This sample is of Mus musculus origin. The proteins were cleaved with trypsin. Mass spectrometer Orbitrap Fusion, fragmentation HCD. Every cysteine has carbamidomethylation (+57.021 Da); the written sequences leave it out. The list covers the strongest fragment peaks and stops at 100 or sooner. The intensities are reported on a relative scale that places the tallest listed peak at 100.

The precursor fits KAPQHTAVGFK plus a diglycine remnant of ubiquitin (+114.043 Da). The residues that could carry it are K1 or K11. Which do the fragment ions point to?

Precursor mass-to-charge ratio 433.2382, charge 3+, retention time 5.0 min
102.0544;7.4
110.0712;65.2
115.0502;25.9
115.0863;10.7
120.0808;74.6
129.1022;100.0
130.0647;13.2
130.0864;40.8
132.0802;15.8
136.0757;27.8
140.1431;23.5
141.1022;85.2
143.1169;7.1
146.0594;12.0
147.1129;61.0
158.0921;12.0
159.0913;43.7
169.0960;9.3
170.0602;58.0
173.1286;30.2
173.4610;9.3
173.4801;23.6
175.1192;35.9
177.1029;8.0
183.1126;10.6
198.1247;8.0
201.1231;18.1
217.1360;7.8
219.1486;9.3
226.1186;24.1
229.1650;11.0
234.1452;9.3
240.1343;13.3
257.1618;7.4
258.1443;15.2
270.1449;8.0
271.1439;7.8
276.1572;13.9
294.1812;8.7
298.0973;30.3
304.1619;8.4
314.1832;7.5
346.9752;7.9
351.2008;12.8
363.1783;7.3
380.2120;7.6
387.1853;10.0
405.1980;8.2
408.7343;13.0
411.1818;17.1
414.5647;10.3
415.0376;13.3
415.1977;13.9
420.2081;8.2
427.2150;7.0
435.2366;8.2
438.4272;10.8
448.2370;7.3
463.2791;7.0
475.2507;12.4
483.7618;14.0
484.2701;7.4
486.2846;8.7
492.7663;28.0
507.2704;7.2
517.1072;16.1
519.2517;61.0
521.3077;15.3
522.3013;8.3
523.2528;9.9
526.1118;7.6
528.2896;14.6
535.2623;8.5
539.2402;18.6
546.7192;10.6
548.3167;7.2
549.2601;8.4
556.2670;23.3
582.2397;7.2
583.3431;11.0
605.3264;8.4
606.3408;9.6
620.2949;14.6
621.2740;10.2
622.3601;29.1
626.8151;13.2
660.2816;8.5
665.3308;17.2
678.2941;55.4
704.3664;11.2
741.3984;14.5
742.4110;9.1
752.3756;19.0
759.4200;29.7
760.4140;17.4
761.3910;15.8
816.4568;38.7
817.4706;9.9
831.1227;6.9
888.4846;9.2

The site is K1, that is, K(+114.04)APQHTAVGFK. y1 at 147.1129, y6 at 622.3601 and y7 at 759.4200 will fit K1 but will not fit K11.

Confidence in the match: 99%
Peak annotations:
129.10	y1-H2O
120.08	immonium F
110.07	immonium H
147.11	y1
130.09	y1-NH3
759.42	y7
622.36	y6
492.77	y9++
521.31	y5
528.29	y10++
741.40	y7-H2O
483.76	y9-H2O++
351.20	y3
294.18	y2
535.26	internal PQHTA
605.33	y6-NH3
435.24	y8-H2O++
380.21	y7++
314.18	b2
363.18	internal PQH